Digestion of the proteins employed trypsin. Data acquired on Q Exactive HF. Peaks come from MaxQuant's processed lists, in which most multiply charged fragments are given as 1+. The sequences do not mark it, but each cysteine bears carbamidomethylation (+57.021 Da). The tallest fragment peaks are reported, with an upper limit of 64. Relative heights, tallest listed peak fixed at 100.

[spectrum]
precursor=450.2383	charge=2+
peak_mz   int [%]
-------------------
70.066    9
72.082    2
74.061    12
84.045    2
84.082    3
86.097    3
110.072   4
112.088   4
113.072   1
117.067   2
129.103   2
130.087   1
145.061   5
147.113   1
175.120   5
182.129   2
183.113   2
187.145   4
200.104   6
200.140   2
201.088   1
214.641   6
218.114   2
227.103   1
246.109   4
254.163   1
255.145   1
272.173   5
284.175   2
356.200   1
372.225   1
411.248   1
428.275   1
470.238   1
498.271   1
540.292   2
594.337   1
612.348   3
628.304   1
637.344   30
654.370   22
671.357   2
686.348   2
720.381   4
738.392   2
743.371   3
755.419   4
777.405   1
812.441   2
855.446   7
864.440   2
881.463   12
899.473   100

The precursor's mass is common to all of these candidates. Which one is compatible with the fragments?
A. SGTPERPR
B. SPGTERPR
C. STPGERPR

A; SGTPERPR. Count of matched b and y ions: 9 for A, 5 for B and 6 for C.

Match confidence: 99%
What each peak is:
70.066: imm. P
74.061: imm. T
84.045: imm. E-H2O
112.088: imm. R-NH3
117.067: a2
145.061: b2
175.120: y1
218.114: a3
246.109: b3
254.163: y2-H2O
255.145: y2-NH3
272.173: y2
411.248: y3-NH3
428.275: y3
540.292: y4-NH3
628.304: b6
637.344: y5-NH3
654.370: y5
738.392: y6-NH3
755.419: y6
812.441: y7
899.473: precursor